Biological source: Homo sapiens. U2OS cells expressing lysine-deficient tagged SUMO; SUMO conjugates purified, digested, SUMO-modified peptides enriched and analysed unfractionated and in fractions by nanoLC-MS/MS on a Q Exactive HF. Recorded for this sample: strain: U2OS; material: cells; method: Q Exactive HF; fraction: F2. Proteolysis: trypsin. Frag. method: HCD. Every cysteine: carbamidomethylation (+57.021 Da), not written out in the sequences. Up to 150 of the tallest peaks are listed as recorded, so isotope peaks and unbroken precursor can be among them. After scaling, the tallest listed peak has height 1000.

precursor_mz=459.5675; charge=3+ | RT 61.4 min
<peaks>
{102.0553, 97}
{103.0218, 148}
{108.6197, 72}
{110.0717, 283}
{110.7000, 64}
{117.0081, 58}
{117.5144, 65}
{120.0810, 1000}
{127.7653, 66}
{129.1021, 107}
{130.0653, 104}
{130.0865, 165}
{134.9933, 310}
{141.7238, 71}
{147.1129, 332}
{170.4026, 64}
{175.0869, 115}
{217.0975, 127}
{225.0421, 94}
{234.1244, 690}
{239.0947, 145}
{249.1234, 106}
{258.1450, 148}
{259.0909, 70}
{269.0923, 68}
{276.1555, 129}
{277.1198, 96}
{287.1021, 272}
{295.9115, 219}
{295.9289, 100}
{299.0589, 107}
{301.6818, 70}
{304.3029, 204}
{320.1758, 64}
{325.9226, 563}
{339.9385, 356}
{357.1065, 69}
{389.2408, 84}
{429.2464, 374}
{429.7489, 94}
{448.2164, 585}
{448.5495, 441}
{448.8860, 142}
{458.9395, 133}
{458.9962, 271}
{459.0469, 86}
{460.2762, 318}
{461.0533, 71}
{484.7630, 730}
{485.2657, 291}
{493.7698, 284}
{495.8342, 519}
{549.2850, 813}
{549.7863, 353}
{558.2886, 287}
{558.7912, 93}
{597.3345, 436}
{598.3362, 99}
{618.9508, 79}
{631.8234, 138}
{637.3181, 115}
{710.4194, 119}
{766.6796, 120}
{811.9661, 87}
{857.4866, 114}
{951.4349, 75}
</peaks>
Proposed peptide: NFEEFLHAIEK
Est. probability: 99%
Runners-up: none
Mods: none | Monoisotopic mass: 1375.6772 Da | Share of listed intensity explained: 53% | Backbone bonds with an ion: 9 of 10 | Precursor neutral mass: 1375.681 Da
Marked peaks: imm E = 102.0553 | imm H = 110.0717 | imm F = 120.0810 | y1-H2O = 129.1021 | y1-NH3 = 130.0865 | y1 = 147.1129 | a2 = 234.1244 | internal FE-CO = 249.1234 | y2-H2O = 258.1450 | internal EE = 259.0909 | y2 = 276.1555 | internal FE = 277.1198 | y3 = 389.2408 | y7²⁺ = 429.2464 | y7²⁺ iso1 = 429.7489 | y8-H2O²⁺ = 484.7630 | y8-H2O²⁺ iso1 = 485.2657 | y8²⁺ = 493.7698 | y9-H2O²⁺ = 549.2850 | y9-H2O²⁺ iso1 = 549.7863 | y9²⁺ = 558.2886 | y9²⁺ iso1 = 558.7912 | y5 = 597.3345 | y5 iso1 = 598.3362 | y10²⁺ = 631.8234 | y6 = 710.4194 | y7 = 857.4866